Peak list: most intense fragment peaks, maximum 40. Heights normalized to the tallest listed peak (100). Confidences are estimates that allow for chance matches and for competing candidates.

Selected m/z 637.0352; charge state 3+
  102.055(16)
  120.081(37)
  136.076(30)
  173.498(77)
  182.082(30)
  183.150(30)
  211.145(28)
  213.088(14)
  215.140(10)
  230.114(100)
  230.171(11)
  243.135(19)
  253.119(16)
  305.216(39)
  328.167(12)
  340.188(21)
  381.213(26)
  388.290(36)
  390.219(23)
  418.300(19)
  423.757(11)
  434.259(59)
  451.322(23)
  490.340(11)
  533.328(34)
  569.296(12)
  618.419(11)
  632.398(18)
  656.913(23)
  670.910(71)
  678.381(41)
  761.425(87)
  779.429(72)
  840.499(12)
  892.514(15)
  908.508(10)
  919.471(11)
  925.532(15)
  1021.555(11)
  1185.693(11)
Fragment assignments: 102.055 is E immonium; 120.081 is F immonium; 213.088 is y2-NH3; 230.114 is y2; 305.216 is intact tag; 340.188 is internal PLE; 418.300 is b1; 533.328 is b2; 569.296 is y5; 632.398 is b3; 670.910 is b6(2+); 840.499 is b9(2+); 908.508 is b5
Possible identities: {"[TMTpro]-LDVEFK[TMTpro]PLEPN": 0.99}
Mods: a TMTpro tag on the N-terminus and a TMTpro tag on K6; Calculated mass: 1908.0854 Da; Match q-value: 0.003; Cleavage: one end was not made by the enzyme

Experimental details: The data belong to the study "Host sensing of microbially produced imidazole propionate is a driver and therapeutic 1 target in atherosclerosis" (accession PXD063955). In terms of species, the sample is from Mus musculus. The digestion used trypsin. Which instrument and fragmentation? Orbitrap Fusion and HCD.